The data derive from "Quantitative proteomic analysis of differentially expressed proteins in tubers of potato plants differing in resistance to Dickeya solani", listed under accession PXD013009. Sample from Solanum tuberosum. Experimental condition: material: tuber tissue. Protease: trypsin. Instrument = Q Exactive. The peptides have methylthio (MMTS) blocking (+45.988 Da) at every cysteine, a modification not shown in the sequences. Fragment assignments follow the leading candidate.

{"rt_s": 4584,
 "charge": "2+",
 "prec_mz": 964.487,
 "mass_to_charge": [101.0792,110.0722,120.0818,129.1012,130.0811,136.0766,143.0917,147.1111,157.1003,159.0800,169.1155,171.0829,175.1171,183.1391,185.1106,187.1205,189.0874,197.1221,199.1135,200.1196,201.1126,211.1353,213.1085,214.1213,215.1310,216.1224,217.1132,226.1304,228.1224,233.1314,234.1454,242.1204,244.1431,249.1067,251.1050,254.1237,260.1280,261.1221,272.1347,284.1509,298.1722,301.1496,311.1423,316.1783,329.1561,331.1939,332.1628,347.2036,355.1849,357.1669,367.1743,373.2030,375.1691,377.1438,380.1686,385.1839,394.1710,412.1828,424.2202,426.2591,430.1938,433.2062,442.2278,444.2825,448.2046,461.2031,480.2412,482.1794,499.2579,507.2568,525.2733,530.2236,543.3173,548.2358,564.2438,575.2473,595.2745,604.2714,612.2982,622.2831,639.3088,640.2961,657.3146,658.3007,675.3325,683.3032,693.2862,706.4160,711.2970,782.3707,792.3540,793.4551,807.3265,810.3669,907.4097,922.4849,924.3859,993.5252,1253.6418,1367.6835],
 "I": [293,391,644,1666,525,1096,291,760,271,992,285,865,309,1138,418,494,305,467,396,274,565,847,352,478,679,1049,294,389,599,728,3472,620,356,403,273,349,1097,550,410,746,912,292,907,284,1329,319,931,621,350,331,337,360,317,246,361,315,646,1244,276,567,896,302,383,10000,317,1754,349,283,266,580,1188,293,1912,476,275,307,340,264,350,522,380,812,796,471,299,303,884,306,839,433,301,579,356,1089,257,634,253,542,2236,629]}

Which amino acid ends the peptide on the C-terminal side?
Lysine (K)

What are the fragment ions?
y1-H2O 129.1012, immonium Y 136.0766, y1 147.1111, y2 234.1454, b3 260.1280, internal PYA 332.1628, internal NPY 375.1691, b5-H2O 430.1938, y4 444.2825, b5 448.2046, internal PYAE 461.2031, internal PYAES 548.2358, b7-H2O 657.3146, b7-NH3 658.3007, b7 675.3325, y6 706.4160, internal PYAESY 711.2970, y7 793.4551, y8 922.4849, y9 993.5252, y11 1253.6418, y12 1367.6835

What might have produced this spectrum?
TGTSTLNPYAESYVPISK (confident, 99%)

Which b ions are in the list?
b3, b5 and b7.

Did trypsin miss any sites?
No missed sites.